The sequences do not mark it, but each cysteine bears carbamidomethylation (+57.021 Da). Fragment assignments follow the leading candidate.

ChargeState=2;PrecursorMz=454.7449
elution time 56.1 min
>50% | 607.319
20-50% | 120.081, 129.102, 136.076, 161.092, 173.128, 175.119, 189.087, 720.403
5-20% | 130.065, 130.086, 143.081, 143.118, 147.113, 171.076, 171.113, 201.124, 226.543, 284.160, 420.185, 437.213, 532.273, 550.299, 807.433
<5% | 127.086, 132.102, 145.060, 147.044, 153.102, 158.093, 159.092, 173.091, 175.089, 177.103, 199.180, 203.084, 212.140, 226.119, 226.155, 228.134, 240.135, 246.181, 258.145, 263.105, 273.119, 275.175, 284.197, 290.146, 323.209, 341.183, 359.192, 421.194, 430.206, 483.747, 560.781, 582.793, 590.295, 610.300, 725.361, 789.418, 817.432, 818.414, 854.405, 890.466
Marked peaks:
* 120.081 = immonium F
* 143.118 = int. IG-28
* 158.093 = y_1-17
* 161.092 = a_2
* 171.076 = b_2-18
* 171.113 = int. IG
* 173.128 = int. SI-28
* 175.119 = y_1
* 189.087 = b_2
* 201.124 = int. SI
* 240.135 = int. SIG-18
* 258.145 = int. SIG
* 263.105 = int. FD
* 273.119 = y_2-17
* 284.160 = b_3-18
* 284.197 = int. IGI
* 290.146 = y_2
* 341.183 = b_4-18
* 359.192 = b_4
* 420.185 = y_3-17
* 437.213 = y_3
* 550.299 = y_4
* 590.295 = y_5-17
* 607.319 = y_5
* 720.403 = y_6
* 789.418 = y_7-18
* 807.433 = y_7
Peptide call: TSIGIFDR, probability 99%
Modified residues: none | Molecular formula: C40H65N11O13 | Calculated monoisotopic mass: 907.4763 Da | Mass error: -1.2 ppm | Matched intensity: 71% | Bonds covered: 7 of 7 | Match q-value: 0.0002 | From protein: Family 31 glycosyl hydrolase, alpha-glucosidase (Ferpe_1831, H9UED9) | Organism: Fervidobacterium pennivorans | Neutral mass: 907.475 Da

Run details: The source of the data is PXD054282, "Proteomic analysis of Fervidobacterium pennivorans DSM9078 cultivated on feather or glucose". The sample material stems from Fervidobacterium pennivorans DSM 9078. Recorded for this sample: strain: DSM 9078; genome: CP003260. Digest: trypsin. The instrument was Orbitrap Exploris 480.